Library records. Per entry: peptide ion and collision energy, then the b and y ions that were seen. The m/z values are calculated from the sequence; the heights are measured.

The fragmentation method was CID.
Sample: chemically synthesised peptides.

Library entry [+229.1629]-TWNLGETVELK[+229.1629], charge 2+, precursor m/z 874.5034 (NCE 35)
[331.218, 260] <b1>
[376.276, 610] <y1>
[474.284, 20] <y6++>
[489.360, 790] <y2>
[502.795, 10] <y7++>
[517.297, 170] <b2>
[559.337, 20] <y8++>
[616.358, 50] <y9++>
[618.402, 510] <y3>
[631.340, 650] <b3>
[709.398, 50] <y10++>
[717.471, 360] <y4>
[744.424, 860] <b4>
[801.446, 290] <b5>
[818.518, 740] <y5>
[930.488, 620] <b6>
[947.561, 130] <y6>
[1004.583, 1000] <y7>
[1031.536, 290] <b7>
[1117.667, 410] <y8>
[1130.604, 260] <b8>
[1231.710, 390] <y9>
[1259.647, 660] <b9>
[1372.731, 430] <b10>
[1417.789, 350] <y10>

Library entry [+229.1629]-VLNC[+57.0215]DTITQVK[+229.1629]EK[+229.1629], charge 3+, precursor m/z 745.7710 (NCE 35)
[329.239, 149] <b1>
[376.276, 299] <y1>
[431.792, 60] <y3++>
[442.323, 164] <b2>
[481.326, 90] <y4++>
[505.318, 254] <y2>
[545.355, 134] <y5++>
[556.366, 119] <b3>
[595.879, 269] <y6++>
[652.421, 149] <y7++>
[702.945, 1000] <y8++>
[716.396, 149] <b4>
[760.458, 75] <y9++>
[831.423, 552] <b5>
[840.474, 134] <y10++>
[862.576, 299] <y3>
[865.997, 209] <b11++>
[897.495, 313] <y11++>
[930.519, 284] <b12++>
[932.471, 194] <b6>
[954.037, 642] <y12++>
[961.645, 224] <y4>
[1045.555, 149] <b7>
[1089.703, 60] <y5>
[1146.603, 45] <b8>
[1190.751, 149] <y6>
[1274.661, 60] <b9>
[1373.730, 45] <b10>
[1404.883, 30] <y8>

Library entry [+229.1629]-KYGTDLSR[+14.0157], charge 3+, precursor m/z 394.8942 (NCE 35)
[189.135, 10] <y1>
[276.167, 20] <y2>
[303.166, 20] <y5++>
[331.677, 30] <y6++>
[340.202, 40] <b4++>
[389.251, 1000] <y3>
[454.258, 30] <b6++>
[504.278, 40] <y4>
[521.328, 60] <b2>
[578.350, 10] <b3>

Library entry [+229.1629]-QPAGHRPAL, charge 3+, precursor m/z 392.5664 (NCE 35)
[132.102, 30] <y1>
[203.139, 20] <y2>
[228.650, 30] <y4++>
[297.180, 440] <y5++>
[300.192, 110] <y3>
[325.690, 220] <y6++>
[358.229, 1000] <b1>
[360.703, 120] <b5++>
[361.209, 30] <y7++>
[409.735, 90] <y8++>
[438.754, 290] <b6++>
[455.282, 20] <b2>
[456.293, 240] <y4>
[487.280, 20] <b7++>
[522.799, 420] <b8++>
[526.319, 110] <b3>
[583.340, 230] <b4>
[593.352, 180] <y5>
[650.373, 680] <y6>
[721.410, 50] <y7>

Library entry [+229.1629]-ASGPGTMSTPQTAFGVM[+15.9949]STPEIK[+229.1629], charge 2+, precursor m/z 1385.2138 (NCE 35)
[489.360, 40] <y2>
[700.383, 30] <b6>
[715.455, 180] <y4>
[816.503, 30] <y5>
[831.423, 50] <b7>
[903.535, 50] <y6>
[918.455, 50] <b8>
[1019.503, 160] <b9>
[1050.570, 30] <y7>
[1086.050, 20] <y18++>
[1116.556, 10] <b10>
[1149.639, 10] <y8>
[1163.087, 20] <y20++>
[1206.660, 40] <y9>
[1244.614, 30] <b11>
[1345.662, 50] <b12>
[1353.729, 1000] <y10>
[1416.699, 30] <b13>
[1424.766, 20] <y11>
[1525.813, 20] <y12>
[1563.767, 50] <b14>
[1620.789, 20] <b15>
[1719.857, 40] <b16>
[1750.925, 70] <y14>
[1851.972, 10] <y15>
[1939.004, 10] <y16>